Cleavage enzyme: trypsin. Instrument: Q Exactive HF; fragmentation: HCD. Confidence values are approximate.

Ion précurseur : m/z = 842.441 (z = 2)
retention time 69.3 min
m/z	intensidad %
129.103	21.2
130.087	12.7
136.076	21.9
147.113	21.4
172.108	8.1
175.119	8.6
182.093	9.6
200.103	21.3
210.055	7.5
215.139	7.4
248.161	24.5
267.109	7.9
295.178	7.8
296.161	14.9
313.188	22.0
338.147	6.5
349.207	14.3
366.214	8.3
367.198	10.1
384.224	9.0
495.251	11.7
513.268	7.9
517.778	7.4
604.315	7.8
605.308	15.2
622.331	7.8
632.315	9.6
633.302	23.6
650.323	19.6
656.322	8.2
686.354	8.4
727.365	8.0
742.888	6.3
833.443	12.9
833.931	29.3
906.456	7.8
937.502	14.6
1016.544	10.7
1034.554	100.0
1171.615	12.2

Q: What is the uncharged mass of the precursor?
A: With 1.00728 as the proton mass, (m/z − 1.00728) × 2 = 1682.867 Da.

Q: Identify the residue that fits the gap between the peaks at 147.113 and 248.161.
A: Delta = 101.048; match: threonine (T) (residue mass 101.048).

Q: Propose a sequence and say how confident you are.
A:
#1 QALAEHPPLAGSYTTK: 0.99

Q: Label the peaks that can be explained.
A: y_1-H2O 129.103, y_1-NH3 130.087, imm Y 136.076, y_1 147.113, a_2 172.108, b_2-H2O 182.093, b_2 200.103, y_2 248.161, int. EH 267.109, b_3-H2O 295.178, b_3-NH3 296.161, b_3 313.188, int. AEH 338.147, y_3 349.207, b_4-H2O 366.214, b_4-NH3 367.198, b_4 384.224, b_5-H2O 495.251, b_5 513.268, y_10^2+ 517.778, a_6 622.331, b_6-H2O 632.315, b_6-NH3 633.302, b_6 650.323, y_6 656.322, y_13^2+ 686.354, y_7 727.365, y_14^2+ 742.888, precursor-H2O^2+ 833.443, precursor-NH3^2+ 833.931, y_9 937.502, y_10-H2O 1016.544, y_10 1034.554, y_11 1171.615

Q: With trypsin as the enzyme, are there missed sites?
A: None present.

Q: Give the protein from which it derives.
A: Staphylococcal nuclease domain-containing protein 1 (tsn-1, Q19328, Caenorhabditis elegans), residues 727 to 742.

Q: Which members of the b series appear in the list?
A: b2, b3, b4, b5 and b6.